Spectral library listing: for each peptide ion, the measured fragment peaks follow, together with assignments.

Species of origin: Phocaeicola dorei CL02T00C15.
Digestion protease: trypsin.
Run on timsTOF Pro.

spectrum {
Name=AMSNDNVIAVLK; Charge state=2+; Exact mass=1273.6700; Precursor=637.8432
MZ, Int. [%], Annotation
260.196, 10, y2
290.114, 9, b3
317.104, 9, 
359.266, 25, y3
415.123, 8, 
430.304, 64, y4
431.158, 10, 
448.146, 8, internal-MSND
493.287, 9, y9 2+
501.186, 9, b5-H2O
513.198, 9, 
515.754, 8, 
519.190, 18, b5
519.780, 21, 
528.298, 18, y10-NH3 2+
530.223, 24, 
531.219, 9, 
536.805, 26, y10 2+
543.384, 60, y5
553.364, 13, 
581.250, 9, 
593.813, 23, y11-NH3 2+
602.328, 10, y11 2+
602.826, 19, 
616.201, 10, b6-NH3
619.833, 10, 
628.836, 33, p-H2O 2+
629.309, 9, 
642.456, 34, y6
698.245, 8, 
714.340, 11, 
715.271, 11, b7-NH3
732.295, 12, b7
756.494, 35, y7
796.392, 13, 
813.418, 18, 
828.355, 8, b8-NH3
871.522, 39, y8
985.564, 45, y9
1072.598, 100, y10
}
P(correct): 0.99

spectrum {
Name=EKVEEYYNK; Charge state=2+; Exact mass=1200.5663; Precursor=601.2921
MZ, Int. [%], Annotation
258.143, 16, b2
261.158, 20, y2
327.133, 13, 
425.229, 17, 
433.211, 15, 
487.252, 24, 
500.224, 15, 
500.689, 14, 
508.756, 15, 
511.266, 17, 
515.735, 21, 
522.180, 14, 
537.280, 24, 
538.783, 14, 
543.241, 17, 
544.755, 21, 
544.779, 38, 
552.279, 22, 
559.794, 15, 
565.249, 24, 
574.775, 20, 
583.782, 31, 
592.283, 57, p-H2O 2+
592.792, 100, 
678.321, 14, 
711.811, 15, 
716.332, 22, y5
718.368, 23, 
733.661, 21, 
775.319, 45, 
816.355, 14, 
821.961, 14, 
825.404, 20, 
827.338, 19, 
845.371, 18, y6
904.377, 21, 
944.437, 41, y7
988.506, 19, 
997.714, 14, 
1003.469, 14, 
}
P(correct): 0.98

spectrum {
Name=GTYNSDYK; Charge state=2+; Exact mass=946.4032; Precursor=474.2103
MZ, Int. [%], Annotation
237.119, 6, 
240.137, 7, 
310.175, 16, y2
317.111, 7, internal-NSD
382.709, 10, 
390.186, 5, 
390.212, 6, 
391.192, 9, 
395.172, 6, y6 2+
418.726, 6, 
425.205, 6, y3
445.195, 6, 
456.246, 8, 
465.218, 7, 
465.250, 19, 
465.704, 7, 
480.170, 7, internal-YNSD
494.230, 5, y4-H2O
504.277, 7, 
512.236, 35, y4
554.302, 15, 
591.298, 14, 
609.251, 21, y5-NH3
610.245, 8, 
611.325, 13, 
620.224, 6, b6-H2O
626.276, 80, y5
633.320, 6, 
634.314, 5, 
637.245, 8, 
668.362, 7, 
688.344, 5, 
690.371, 18, 
705.359, 8, 
707.379, 6, 
735.325, 6, 
763.332, 8, 
772.309, 14, y6-NH3
789.339, 100, y6
792.363, 5, 
}
P(correct): 0.99

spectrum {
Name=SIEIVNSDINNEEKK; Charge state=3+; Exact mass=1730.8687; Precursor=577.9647
MZ, Int. [%], Annotation
330.166, 24, b3
414.268, 5, 
438.236, 6, 
439.232, 4, 
448.168, 4, 
456.216, 4, 
516.249, 6, 
529.263, 7, 
538.762, 10, y9 2+
544.259, 5, 
570.815, 5, 
572.316, 5, 
587.274, 9, y10-NH3 2+
595.786, 22, y10 2+
596.288, 25, y10 2+ M+1
612.315, 4, 
623.274, 5, 
627.801, 4, 
636.313, 6, y11-H2O 2+
636.803, 7, y11-NH3 2+
640.283, 5, 
645.320, 52, y11 2+
647.335, 4, y5
662.315, 4, 
662.330, 6, 
663.304, 4, 
693.363, 6, 
701.863, 42, y12 2+
726.352, 5, 
746.358, 4, 
748.866, 6, 
757.377, 11, y13-H2O 2+
757.877, 29, y13-NH3 2+
759.876, 6, 
761.380, 15, y6
766.385, 100, y13 2+
766.928, 4, 
824.429, 5, 
874.455, 9, y7
1190.567, 5, y10
}
P(correct): 0.99

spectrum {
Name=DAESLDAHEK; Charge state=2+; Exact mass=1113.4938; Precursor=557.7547
MZ, Int. [%], Annotation
258.147, 5, y2-H2O
267.108, 4, internal-HE
298.102, 4, b3-H2O
316.114, 18, b3
324.132, 9, internal-DAH
385.132, 13, b4-H2O
403.144, 14, b4
413.214, 16, y3
447.215, 4, 
453.174, 9, internal-DAHE
453.196, 5, 
455.715, 29, y8-H2O 2+
464.721, 9, y8 2+
484.252, 38, y4
496.249, 9, 
498.221, 7, b5-H2O
500.234, 6, y9 2+
500.742, 8, 
505.232, 5, 
524.249, 10, 
548.747, 16, p-H2O 2+
548.779, 4, 
549.762, 5, 
549.777, 4, 
549.810, 5, 
566.255, 4, 
581.272, 5, y5-H2O
582.263, 5, 
599.280, 45, y5
625.290, 4, 
635.291, 4, 
653.282, 9, 
694.352, 5, y6-H2O
712.360, 42, y6
764.321, 4, 
782.334, 6, 
799.393, 100, y7
910.424, 15, y8-H2O
928.437, 49, y8
968.385, 6, b9
}
P(correct): 0.99